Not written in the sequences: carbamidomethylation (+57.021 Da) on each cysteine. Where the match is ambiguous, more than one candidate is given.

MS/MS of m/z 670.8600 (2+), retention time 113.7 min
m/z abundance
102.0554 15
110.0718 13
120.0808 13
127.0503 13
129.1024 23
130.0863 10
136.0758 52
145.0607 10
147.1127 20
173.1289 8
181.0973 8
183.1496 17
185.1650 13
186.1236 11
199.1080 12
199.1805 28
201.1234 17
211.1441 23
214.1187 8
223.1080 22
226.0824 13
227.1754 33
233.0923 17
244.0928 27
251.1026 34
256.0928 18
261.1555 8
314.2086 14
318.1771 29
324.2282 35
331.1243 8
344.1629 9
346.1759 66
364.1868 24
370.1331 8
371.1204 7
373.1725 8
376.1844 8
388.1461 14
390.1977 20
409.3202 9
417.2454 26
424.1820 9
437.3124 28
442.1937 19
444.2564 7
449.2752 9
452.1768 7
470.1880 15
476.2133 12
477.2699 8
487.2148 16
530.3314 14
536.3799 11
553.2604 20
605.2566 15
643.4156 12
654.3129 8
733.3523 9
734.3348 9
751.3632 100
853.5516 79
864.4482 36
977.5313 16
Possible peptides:
- YSIILPTYNEK: 99%
Modified residues: none; Molecular formula: C63H97N13O19; Theoretical neutral mass: 1339.7024 Da; Share of listed intensity explained: 52%; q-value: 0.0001; From protein: Dolichol-phosphate mannosyltransferase subunit 1 (dpm-1, Q9TYJ7); Position in protein: 7-17; Neutral mass: 1339.705 Da
Peak annotations:
imm. E	102.0554
y1-H2O	129.1024
y1-NH3	130.0863
imm. Y	136.0758
y1	147.1127
a2	223.1080
b2-H2O	233.0923
b2	251.1026
int. SII	314.2086
int. ILP	324.2282
b3-H2O	346.1759
b3	364.1868
y3-NH3	373.1725
y6^2	376.1844
y3	390.1977
int. IILP	437.3124
a4	449.2752
int. PTYN	476.2133
b4	477.2699
y4	553.2604
int. PTYNE	605.2566
y5	654.3129
y6-H2O	733.3523
y6-NH3	734.3348
y6	751.3632
y7	864.4482
y8	977.5313

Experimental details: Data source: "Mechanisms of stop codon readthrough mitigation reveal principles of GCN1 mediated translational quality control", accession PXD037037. Species in the dataset: Caenorhabditis elegans and Homo sapiens. The peptides result from digestion with trypsin. Spectra were acquired by HCD fragmentation; the instrument was Q Exactive HF.